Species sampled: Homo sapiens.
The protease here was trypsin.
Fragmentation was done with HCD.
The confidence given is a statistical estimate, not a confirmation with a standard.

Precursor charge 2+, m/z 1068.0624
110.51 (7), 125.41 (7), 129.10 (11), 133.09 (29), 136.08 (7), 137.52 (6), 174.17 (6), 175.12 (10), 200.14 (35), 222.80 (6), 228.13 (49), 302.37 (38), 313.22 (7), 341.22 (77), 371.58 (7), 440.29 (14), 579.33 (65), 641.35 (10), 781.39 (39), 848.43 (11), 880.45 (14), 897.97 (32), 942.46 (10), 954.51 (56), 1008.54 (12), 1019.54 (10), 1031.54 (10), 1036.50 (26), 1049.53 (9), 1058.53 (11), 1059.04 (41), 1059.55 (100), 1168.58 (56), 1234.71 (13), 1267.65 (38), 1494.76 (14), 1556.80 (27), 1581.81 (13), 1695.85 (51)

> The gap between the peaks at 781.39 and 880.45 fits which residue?
Between the peaks lies a gap of 99.06, matching valine (V), for which the residue mass is 99.07.

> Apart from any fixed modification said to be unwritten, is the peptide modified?
Yes; carbamidomethylation on C10.

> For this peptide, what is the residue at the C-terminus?
It is arginine (R).

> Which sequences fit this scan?
NILVNSNLVC[+57.0215]KVSDFGLSR, 0.99

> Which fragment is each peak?
175.12 -> y1; 200.14 -> a2; 228.13 -> b2; 313.22 -> a3; 341.22 -> b3; 440.29 -> b4; 579.33 -> y5; 641.35 -> b6; 781.39 -> y7; 848.43 -> y15^2+; 880.45 -> y8; 897.97 -> y16^2+; 954.51 -> y17^2+; 1008.54 -> y9; 1059.55 -> prec-17^2+; 1168.58 -> y10; 1267.65 -> y11; 1494.76 -> y13; 1556.80 -> b14; 1581.81 -> y14; 1695.85 -> y15